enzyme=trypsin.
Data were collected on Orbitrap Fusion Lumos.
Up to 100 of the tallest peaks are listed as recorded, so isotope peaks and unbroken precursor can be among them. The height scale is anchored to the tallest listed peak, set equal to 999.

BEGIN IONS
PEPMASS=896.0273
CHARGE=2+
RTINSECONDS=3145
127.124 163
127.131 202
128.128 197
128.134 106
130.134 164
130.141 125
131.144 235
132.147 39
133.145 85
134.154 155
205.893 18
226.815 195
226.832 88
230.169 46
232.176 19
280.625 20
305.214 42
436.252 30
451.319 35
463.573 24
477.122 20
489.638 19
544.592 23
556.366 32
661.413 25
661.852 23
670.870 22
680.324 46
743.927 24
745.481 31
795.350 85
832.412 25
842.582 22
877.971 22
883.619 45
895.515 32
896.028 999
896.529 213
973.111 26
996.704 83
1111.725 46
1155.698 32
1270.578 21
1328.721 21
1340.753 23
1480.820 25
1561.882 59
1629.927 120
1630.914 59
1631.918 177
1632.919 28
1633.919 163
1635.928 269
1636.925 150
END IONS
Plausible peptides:
  [TMTpro]-MEDDIK[TMTpro]K[TMTpro]: 0.98
Modifications: a TMTpro tag on the N-terminus, a TMTpro tag on K6 and a TMTpro tag on K7
Chemical formula: C60[13C]21H138N12[15N]6O23S
Error: -1.6 ppm
Bond coverage: 5 of 6
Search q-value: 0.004
Measured neutral mass: 1790.040 Da
Peak labels: 451.32 (y_1), 883.62 (y_2), 996.70 (y_3), 1111.73 (y_4), 556.37 (y_4++), 436.25 (b_1), 680.32 (b_3), 795.35 (b_4), 670.87 (b_6++), 896.03 (precursor++), 305.21 (intact tag), 127.12 (tag reporter), 127.13 (tag reporter), 128.13 (tag reporter), 128.13 (tag reporter), 130.13 (tag reporter), 130.14 (tag reporter), 131.14 (tag reporter), 132.15 (tag reporter), 133.15 (tag reporter), 134.15 (tag reporter), 896.53 (precursor++ iso1)